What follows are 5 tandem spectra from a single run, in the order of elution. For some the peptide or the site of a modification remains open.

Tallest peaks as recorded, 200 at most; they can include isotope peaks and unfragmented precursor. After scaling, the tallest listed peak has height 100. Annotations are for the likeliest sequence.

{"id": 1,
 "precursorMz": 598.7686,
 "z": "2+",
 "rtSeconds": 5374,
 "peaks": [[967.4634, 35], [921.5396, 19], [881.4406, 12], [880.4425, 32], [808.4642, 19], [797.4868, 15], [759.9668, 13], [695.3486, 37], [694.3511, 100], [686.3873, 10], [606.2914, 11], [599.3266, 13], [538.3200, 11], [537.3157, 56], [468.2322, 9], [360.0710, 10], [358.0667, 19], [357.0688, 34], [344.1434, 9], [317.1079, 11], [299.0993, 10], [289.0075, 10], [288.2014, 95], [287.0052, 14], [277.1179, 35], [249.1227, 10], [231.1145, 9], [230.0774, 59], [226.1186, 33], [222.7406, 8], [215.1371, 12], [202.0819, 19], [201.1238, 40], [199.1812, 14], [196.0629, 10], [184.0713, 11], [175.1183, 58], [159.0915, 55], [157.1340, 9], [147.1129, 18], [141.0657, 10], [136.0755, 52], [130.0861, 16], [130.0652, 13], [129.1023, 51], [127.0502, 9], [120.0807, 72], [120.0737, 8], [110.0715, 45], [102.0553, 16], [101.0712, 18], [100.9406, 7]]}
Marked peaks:
immonium F: 120.0807
immonium W: 159.0915
y1: 175.1183
a2: 202.0819
b2: 230.0774
y2: 288.2014
b3-H2O: 299.0993
b3: 317.1079
y6: 694.3511
y6 13C: 695.3486
y7: 880.4425
y7 13C: 881.4406
y8: 967.4634
Leading candidate: NDSWGSFDLR - 0.99
Protein's organism: Mus musculus
Measured neutral mass: 1195.523 Da
Order taken from the database: N1-D2, G5-D8

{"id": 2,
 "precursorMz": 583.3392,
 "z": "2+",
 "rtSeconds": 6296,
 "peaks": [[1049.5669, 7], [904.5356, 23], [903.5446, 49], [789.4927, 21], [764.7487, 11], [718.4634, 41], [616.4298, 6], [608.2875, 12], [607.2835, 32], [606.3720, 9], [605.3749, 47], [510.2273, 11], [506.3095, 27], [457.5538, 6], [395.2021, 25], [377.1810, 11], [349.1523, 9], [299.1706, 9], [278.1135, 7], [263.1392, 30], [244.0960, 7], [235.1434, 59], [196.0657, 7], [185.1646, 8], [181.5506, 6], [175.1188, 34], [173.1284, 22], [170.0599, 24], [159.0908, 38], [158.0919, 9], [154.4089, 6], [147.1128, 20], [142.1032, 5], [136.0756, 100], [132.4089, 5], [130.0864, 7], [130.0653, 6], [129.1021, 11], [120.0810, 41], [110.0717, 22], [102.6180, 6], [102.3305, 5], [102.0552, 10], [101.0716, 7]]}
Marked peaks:
immonium F: 120.0810
immonium Y: 136.0756
y1-NH3: 158.0919
y1: 175.1188
a2: 235.1434
b2: 263.1392
internal YN: 278.1135
internal NAL: 299.1706
internal YNA: 349.1523
b3: 377.1810
y4: 506.3095
y5: 605.3749
y6: 718.4634
y7: 789.4927
y8: 903.5446
y9-NH3: 1049.5669
Leading candidate: VYNALVAFIR - 0.99
Protein's organism: Mus musculus
Measured neutral mass: 1164.664 Da
Order taken from the database: V1-Y2, A7-I9

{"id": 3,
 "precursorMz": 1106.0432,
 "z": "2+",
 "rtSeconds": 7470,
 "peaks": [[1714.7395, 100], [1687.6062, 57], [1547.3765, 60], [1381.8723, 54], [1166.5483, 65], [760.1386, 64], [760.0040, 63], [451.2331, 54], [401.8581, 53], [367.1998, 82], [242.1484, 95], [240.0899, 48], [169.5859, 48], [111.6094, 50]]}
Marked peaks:
b2: 242.1484
b4-NH3: 367.1998
y3: 451.2331
y10: 1166.5483
Leading candidate: QLAALAC(+57.02)GLFVESEGVDFER - 0.60; else another sequence or form - 0.40
Measured neutral mass: 2210.072 Da

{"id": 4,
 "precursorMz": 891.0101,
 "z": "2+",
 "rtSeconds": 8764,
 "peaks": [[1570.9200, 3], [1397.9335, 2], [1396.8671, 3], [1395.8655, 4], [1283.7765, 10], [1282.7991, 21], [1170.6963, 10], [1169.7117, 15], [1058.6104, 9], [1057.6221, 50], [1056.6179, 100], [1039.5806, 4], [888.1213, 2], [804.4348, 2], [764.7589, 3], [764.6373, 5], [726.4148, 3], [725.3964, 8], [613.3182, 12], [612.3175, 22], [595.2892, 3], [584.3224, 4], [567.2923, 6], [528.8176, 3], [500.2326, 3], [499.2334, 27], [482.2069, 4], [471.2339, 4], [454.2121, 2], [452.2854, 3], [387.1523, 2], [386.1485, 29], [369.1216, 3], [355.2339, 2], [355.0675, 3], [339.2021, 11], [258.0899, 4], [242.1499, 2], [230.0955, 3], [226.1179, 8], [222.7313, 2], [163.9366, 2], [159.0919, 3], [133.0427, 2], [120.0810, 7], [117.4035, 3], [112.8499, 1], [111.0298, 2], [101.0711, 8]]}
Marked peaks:
immonium Q: 101.0711
immonium F: 120.0810
a1: 133.0427
internal PQ: 226.1179
a2: 230.0955
internal QI: 242.1499
b2: 258.0899
internal PQI: 339.2021
internal QIL: 355.2339
b3-NH3: 369.1216
b3: 386.1485
b3 13C: 387.1523
internal PQIL: 452.2854
b4-NH3: 482.2069
b4: 499.2334
b4 13C: 500.2326
y9++: 528.8176
a5: 584.3224
b5-NH3: 595.2892
b5: 612.3175
b5 13C: 613.3182
b6: 725.3964
b7-H2O: 804.4348
y9-NH3: 1039.5806
y9: 1056.6179
y9 13C: 1057.6221
y10: 1169.7117
y11: 1282.7991
y12: 1395.8655
y12 13C: 1396.8671
Leading candidate: C(+57.02)PQILIPPLFNLLSR - 0.90
Protein's organism: Mus musculus
Measured neutral mass: 1780.006 Da
Order taken from the database: C1-P2, P7-R15

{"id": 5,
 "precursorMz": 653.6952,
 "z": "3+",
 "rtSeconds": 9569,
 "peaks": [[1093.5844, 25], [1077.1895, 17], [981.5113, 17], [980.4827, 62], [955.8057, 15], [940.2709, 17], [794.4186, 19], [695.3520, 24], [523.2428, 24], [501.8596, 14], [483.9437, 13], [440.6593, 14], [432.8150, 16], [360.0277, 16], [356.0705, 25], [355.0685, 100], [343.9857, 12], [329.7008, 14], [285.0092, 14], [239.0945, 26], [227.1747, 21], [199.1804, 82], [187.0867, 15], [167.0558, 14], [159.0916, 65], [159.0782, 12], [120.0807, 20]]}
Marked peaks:
immonium F: 120.0807
immonium W: 159.0916
a2: 199.1804
b2: 227.1747
y5: 695.3520
y6: 794.4186
y7: 980.4827
y8: 1093.5844
Leading candidate: ILPDLNTVIWVWQSFK - 0.90
Protein's organism: Mus musculus
Measured neutral mass: 1958.064 Da
Order taken from the database: P3-V8, W12-K16

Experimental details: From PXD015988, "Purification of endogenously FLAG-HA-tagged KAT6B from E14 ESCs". Sample source (organism): Mus musculus. Recorded for this sample: strain: E14 embryonic stem cells; material: nuclear extract; genotype: endogenous N-terminal FLAG-HA-tagged Kat6b; treatment: FLAG affinity purification, bait KAT6B; extract: anti-FLAG pull-down eluate, in-gel trypsin digest. Digestion of the proteins employed trypsin. These are HCD spectra acquired on Orbitrap Fusion Lumos.